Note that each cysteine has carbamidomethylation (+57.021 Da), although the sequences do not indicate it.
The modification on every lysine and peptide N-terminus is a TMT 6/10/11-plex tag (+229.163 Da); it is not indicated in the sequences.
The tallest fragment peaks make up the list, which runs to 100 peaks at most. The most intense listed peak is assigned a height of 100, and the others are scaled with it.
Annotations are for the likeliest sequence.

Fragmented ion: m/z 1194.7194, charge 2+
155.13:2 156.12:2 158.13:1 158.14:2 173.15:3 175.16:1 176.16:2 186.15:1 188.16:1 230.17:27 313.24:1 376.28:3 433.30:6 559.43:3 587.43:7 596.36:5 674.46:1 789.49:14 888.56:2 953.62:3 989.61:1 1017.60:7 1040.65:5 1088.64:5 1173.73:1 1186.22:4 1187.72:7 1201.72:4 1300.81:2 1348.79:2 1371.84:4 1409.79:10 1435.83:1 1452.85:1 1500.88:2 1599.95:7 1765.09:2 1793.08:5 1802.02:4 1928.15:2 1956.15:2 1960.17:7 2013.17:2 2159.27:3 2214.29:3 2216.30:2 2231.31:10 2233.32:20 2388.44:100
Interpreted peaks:
m/z 2388.44: precursor
m/z 230.17: intact tag
m/z 789.49: b3
m/z 1017.60: b5
m/z 1187.72: y6
m/z 587.43: b1
m/z 1599.95: y10
m/z 433.30: y2
m/z 1088.64: b6
m/z 596.36: y3
m/z 1040.65: y5
m/z 1793.08: b10
m/z 1371.84: y8
m/z 1201.72: b7
m/z 1802.02: y12
m/z 1186.22: precursor-NH3++
m/z 376.28: y1
m/z 559.43: a1
m/z 953.62: y4
m/z 1956.15: b11
m/z 1348.79: b8
m/z 1500.88: y9
m/z 888.56: b4
m/z 1300.81: y7
m/z 1928.15: a11
m/z 2013.17: b12
m/z 1765.09: a10
m/z 674.46: b2
m/z 989.61: a5
m/z 1173.73: a7
m/z 1435.83: b9
Call: KSDVEAIFSKYGK
Confidence: almost certain
PTMs: only the fixed ones | Precursor mass error: +0.3 ppm | Cleavages seen: 12 of 12 | Observed mass: 2387.424 Da

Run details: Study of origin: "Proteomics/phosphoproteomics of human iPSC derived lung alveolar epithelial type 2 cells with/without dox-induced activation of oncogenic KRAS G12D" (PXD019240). The material is from Homo sapiens. Sample conditions: strain: iPSC line with NKX2-1 GFP and SFTPC tdTomato reporters; material: iPSC-derived alveolar epithelial type 2 cells; genotype: doxycycline-inducible KRAS G12D in AAVS1; extract: whole proteome; tmt mix: doxycycline vs vehicle. Enzyme used for proteolysis: trypsin. The peptides were measured on Q Exactive HF-X. Where isotope peaks gave a fragment's charge, it was converted to its singly charged m/z.